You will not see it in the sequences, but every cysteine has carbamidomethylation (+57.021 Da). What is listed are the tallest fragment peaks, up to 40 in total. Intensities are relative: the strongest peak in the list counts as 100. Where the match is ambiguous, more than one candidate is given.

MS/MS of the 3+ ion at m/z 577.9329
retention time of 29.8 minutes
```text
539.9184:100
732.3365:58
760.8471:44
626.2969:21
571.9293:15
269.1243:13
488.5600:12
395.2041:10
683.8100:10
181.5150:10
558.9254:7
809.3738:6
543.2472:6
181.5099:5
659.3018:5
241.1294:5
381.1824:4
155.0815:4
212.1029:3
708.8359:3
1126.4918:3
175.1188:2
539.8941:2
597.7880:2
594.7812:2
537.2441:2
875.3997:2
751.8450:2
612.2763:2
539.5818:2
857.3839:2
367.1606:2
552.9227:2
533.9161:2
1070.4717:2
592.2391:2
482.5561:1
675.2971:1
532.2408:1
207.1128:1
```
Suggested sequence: GGPGPDGYRGGPGPDGYR
P(correct): 99%
Alternative assignments: -
Molecular formula: C74H106N24O25
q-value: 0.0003
Protein: K Homology domain-containing protein (CHLRE_02g144500v5, A0A2K3E3U2)
Location: 371-388
Taxon: Chlamydomonas reinhardtii
Residues the ladder does not order: Y8-R9, P12-D15, G16-Y17
Identified fragments: 539.9184 y_16+++, 732.3365 y_14++, 760.8471 y_15++, 626.2969 y_12++, 571.9293 parent-H2O+++, 269.1243 b_4, 395.2041 y_3, 683.8100 y_13++, 558.9254 y_17+++, 809.3738 y_16++, 241.1294 a_4, 381.1824 y_7++, 155.0815 internal GP, 212.1029 b_3, 175.1188 y_1, 597.7880 y_11++, 875.3997 y_9, 751.8450 y_15-H2O++, 857.3839 b_9, 367.1606 internal PGPD, 675.2971 y_13-NH3++

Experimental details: Species of origin: Chlamydomonas reinhardtii. Recorded for this sample: strain: CC-4422 (dhc1b-3, mt+); genotype: dhc1b-3 temperature-sensitive dynein-2 heavy chain mutant; material: cilia; treatment: 34 °C for 10 hours, in situ DSSO cross-linking; medium: Tris-acetate-phosphate (TAP); extract: DSSO cross-linked peptides, size exclusion chromatography fraction; fraction: SEC B12. Peptides were generated by digestion with trypsin. Tandem mass spectra were obtained on Orbitrap Eclipse.